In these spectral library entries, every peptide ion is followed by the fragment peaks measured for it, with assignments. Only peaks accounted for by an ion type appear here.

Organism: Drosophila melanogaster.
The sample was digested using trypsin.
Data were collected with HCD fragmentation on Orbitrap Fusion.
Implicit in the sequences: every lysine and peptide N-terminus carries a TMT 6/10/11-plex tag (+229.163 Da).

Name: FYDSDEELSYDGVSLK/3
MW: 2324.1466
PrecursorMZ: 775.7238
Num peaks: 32
136.076 32 Imm-Y
201.123 4 int. LS
223.108 17 int. SY-CO
230.170 43 tag ion
241.082 4 int. EE-H2O
245.077 6 int. DE
251.102 9 int. SY
259.092 5 int. EE
279.097 7 int. YD
336.119 6 int. YDG
366.129 6 int. YDS
376.275 74 y1+
377.238 12 b1+
489.359 34 y2+
540.302 10 b2+
576.392 100 y3+
655.329 31 b3+
675.460 11 y4+
732.482 37 y5+
742.361 13 b4+
847.509 26 y6+
857.388 59 b5+
958.436 9 a6+
986.430 51 b6+
1010.572 8 y7+
1087.478 16 a7+
1097.463 4 b7-H2O+
1097.603 8 y8+
1115.472 79 b7+
1228.557 15 b8+
1297.578 18 b9-H2O+
1315.590 7 b9+
Conf.: almost certain

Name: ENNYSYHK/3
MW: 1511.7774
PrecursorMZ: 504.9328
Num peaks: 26
136.076 100 Imm-Y
230.171 50 tag ion
257.172 73 y2++
273.136 3 int. YH-CO
301.131 5 int. YH
331.220 4 a1+
338.704 6 y3++
359.215 13 b1+
359.250 2 y1-NH3+
376.277 80 y1+
382.220 2 y4++
445.264 3 a2+
473.259 26 b2+
495.327 2 y2-H2O+
513.338 48 y2+
559.308 14 a3+
587.302 52 b3+
676.403 11 y3+
722.372 9 a4+
750.367 12 b4+
763.436 7 y4+
809.406 4 a5+
819.390 7 b5-H2O+
837.401 12 b5+
972.472 3 a6+
1000.467 3 b6+
Conf.: almost certain

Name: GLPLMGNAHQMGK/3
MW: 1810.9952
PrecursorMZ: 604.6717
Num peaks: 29
209.103 8 int. AH
230.170 41 tag ion
266.125 12 int. HQ
287.192 16 b1+
303.112 6 int. MGN
372.281 21 a2+
376.276 30 y1+
400.276 60 b2+
415.231 18 y5++
433.297 69 y2+
497.329 7 b3+
560.811 11 b9++
564.338 100 y3+
582.418 11 a4+
598.998 10 prec-NH3+++
610.413 72 b4+
624.840 12 b10++
674.387 11 y4-H2O+
675.370 29 y4-NH3+
692.397 74 y4+
706.871 8 y11++
713.458 6 a5+
741.454 23 b5+
798.476 28 b6+
829.456 20 y5+
884.524 11 a7+
912.519 55 b7+
955.561 17 a8+
983.556 51 b8+
Conf.: almost certain

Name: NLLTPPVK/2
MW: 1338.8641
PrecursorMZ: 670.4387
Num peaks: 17
230.170 85 tag ion
316.218 12 a1+
335.228 6 y4++
344.213 76 b1+
376.276 60 y1+
429.302 39 a2+
457.297 86 b2+
475.344 9 y2+
542.387 13 a3+
570.382 100 b3+
572.397 55 y3+
653.419 15 b4-H2O+
661.436 6 prec-H2O++
661.928 10 prec-NH3++
770.498 48 y5+
883.583 14 y6+
996.667 7 y7+
Conf.: almost certain

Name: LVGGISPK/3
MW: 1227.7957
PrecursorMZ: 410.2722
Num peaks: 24
157.098 6 int. VG
185.093 1 int. SP
201.124 2 int. IS
230.171 47 tag ion
237.168 52 y2++
258.145 2 int. GIS
280.685 1 y3++
315.260 19 a1+
343.255 38 b1+
359.250 2 y1-NH3+
376.276 87 y1+
404.271 1 prec-H2O+++
414.329 5 a2+
442.324 18 b2+
471.351 1 a3+
473.330 72 y2+
499.346 39 b3+
528.373 16 a4+
542.352 1 y3-H2O+
556.368 100 b4+
560.363 9 y3+
641.458 19 a5+
669.453 12 b5+
756.486 1 b6+
Conf.: almost certain

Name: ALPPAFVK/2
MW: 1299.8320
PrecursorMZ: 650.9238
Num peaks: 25
120.081 4 Imm-F
141.102 7 int. PA-CO
169.097 4 int. PA
230.170 45 tag ion
266.150 5 int. PPA
273.213 26 a1+
301.207 100 b1+
316.166 4 int. PAF
376.276 42 y1+
386.297 32 a2+
395.755 8 y5++
413.219 10 int. PPAF
414.292 89 b2+
444.282 29 y6++
475.345 18 y2+
511.345 5 b3+
512.287 8 int. PPAFV
622.414 21 y3+
675.440 5 y4-H2O+
679.435 5 b5+
693.451 14 y4+
790.504 42 y5+
826.504 5 b6+
887.557 98 y6+
1000.641 8 y7+
Conf.: almost certain